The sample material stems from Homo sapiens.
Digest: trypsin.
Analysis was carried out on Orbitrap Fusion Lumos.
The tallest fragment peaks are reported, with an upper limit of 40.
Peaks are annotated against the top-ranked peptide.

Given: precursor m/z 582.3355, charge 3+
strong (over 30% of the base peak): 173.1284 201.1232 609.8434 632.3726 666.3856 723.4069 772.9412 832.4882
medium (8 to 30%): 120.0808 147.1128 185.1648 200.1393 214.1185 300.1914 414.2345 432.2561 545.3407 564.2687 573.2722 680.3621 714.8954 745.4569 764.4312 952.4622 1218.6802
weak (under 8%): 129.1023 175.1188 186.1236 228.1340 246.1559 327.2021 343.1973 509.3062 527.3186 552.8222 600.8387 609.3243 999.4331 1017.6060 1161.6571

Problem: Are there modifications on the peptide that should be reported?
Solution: Yes. The peptide carries the following: carbamidomethylation on K9.

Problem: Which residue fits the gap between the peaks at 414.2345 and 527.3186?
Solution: The gap equals 113.0841 and corresponds to leucine or isoleucine (L/I), which has a residue mass of 113.0841.

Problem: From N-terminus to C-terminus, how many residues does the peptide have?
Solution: 17 residues in total.

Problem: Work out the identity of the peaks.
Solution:
ion	m/z
a2+	173.1284
y1+	175.1188
int(VN-CO)	186.1236
int(NL-CO)	200.1393
b2+	201.1232
int(VN)	214.1185
int(NL)	228.1340
y2+	246.1559
b3+	300.1914
int(LVN)	327.2021
b4+	414.2345
y4+	432.2561
y9++	509.3062
b5+	527.3186
y5+	545.3407
y10++	552.8222
b12++	600.8387
y12++	609.8434
y6+	632.3726
y13++	666.3856
y14-NH3++	714.8954
y14++	723.4069
y7+	745.4569
y15-NH3++	764.4312
y15++	772.9412
y8+	832.4882
y9+	1017.6060
y11+	1161.6571
y12+	1218.6802

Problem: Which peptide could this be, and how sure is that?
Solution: SLVNLGGSK[Carbamidomethyl]SISISVAR, fairly confident, 90%

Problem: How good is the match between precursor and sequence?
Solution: theoretical_mz=582.3354; error=+0.2 ppm.